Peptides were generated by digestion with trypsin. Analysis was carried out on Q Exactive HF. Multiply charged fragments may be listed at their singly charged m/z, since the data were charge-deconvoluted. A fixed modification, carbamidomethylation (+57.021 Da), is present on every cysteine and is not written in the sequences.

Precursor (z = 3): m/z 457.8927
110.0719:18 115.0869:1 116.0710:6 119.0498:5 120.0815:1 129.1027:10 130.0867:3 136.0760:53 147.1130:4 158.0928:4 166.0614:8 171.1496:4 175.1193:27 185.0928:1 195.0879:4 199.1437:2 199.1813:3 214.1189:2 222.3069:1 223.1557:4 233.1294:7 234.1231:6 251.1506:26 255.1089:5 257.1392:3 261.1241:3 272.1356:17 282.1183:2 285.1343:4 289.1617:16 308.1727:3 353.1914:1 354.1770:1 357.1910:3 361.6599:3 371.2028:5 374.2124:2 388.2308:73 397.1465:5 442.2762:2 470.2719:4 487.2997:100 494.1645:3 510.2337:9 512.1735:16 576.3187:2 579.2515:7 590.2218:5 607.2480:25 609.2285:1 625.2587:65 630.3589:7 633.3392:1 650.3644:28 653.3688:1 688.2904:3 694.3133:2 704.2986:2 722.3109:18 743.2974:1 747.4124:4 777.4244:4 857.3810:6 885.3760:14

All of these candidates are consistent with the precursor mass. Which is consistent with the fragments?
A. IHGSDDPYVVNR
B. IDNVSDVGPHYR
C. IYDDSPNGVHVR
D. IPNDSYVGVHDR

A, which is IHGSDDPYVVNR.

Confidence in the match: high, 99%
Peak assignments:
110.0719 → H immonium
136.0760 → Y immonium
158.0928 → y1-NH3
171.1496 → internal VV-CO
175.1193 → y1
195.0879 → internal HG
199.1437 → internal VV
214.1189 → internal VN
223.1557 → a2
233.1294 → internal PY-CO
251.1506 → b2
261.1241 → internal PY
272.1356 → y2-NH3
282.1183 → internal HGS
289.1617 → y2
308.1727 → b3
361.6599 → b7^2
371.2028 → y3-NH3
374.2124 → y6^2
388.2308 → y3
397.1465 → internal HGSD
470.2719 → y4-NH3
487.2997 → y4
510.2337 → b5
607.2480 → b6-H2O
625.2587 → b6
633.3392 → y5-NH3
650.3644 → y5
694.3133 → a7
704.2986 → b7-H2O
722.3109 → b7
747.4124 → y6
857.3810 → a8
885.3760 → b8